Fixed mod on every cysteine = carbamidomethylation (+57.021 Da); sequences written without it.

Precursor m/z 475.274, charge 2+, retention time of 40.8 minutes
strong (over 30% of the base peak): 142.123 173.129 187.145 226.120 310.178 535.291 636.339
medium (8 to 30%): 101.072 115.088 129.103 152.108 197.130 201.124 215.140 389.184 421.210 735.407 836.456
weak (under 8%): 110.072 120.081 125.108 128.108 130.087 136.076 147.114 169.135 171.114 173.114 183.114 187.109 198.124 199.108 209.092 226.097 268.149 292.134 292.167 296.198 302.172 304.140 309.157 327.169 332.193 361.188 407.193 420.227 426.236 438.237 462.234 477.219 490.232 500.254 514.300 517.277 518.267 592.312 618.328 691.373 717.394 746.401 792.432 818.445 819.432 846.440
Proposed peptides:
#1 ITVTPQYK | 0.99
PTMs: none | Chemical formula: C44H72N10O13 | Matched intensity: 83% | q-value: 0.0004 | Observed mass: 948.533 Da
Peak identities:
- 101.072: immonium Q
- 129.103: y1-H2O
- 130.087: y1-NH3
- 136.076: immonium Y
- 147.114: y1
- 171.114: TP-CO internal
- 173.129: TV-CO internal
- 183.114: TV-H2O internal
- 187.145: a2
- 197.130: b2-H2O
- 198.124: PQ-CO internal
- 199.108: TP internal
- 201.124: TV internal
- 215.140: b2
- 226.120: PQ internal
- 268.149: y4^2
- 292.167: y2-H2O
- 296.198: b3-H2O
- 302.172: TVT internal
- 309.157: TPQ-H2O internal
- 310.178: y2
- 327.169: TPQ internal
- 389.184: PQY internal
- 420.227: y3-H2O
- 421.210: y3-NH3
- 426.236: VTPQ internal
- 438.237: y3
- 490.232: TPQY internal
- 517.277: y4-H2O
- 518.267: y4-NH3
- 535.291: y4
- 618.328: y5-H2O
- 636.339: y5
- 717.394: y6-H2O
- 735.407: y6
- 818.445: y7-H2O
- 819.432: y7-NH3
- 836.456: y7

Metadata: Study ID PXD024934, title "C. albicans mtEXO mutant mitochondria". The sample material stems from Candida albicans. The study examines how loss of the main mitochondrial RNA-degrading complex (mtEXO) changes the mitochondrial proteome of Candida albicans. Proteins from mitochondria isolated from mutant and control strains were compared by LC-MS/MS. Experimental condition: material: isolated mitochondria; extract: FASP trypsin digest. Digest: trypsin. Mass spectrometer LTQ Orbitrap Elite, fragmentation HCD.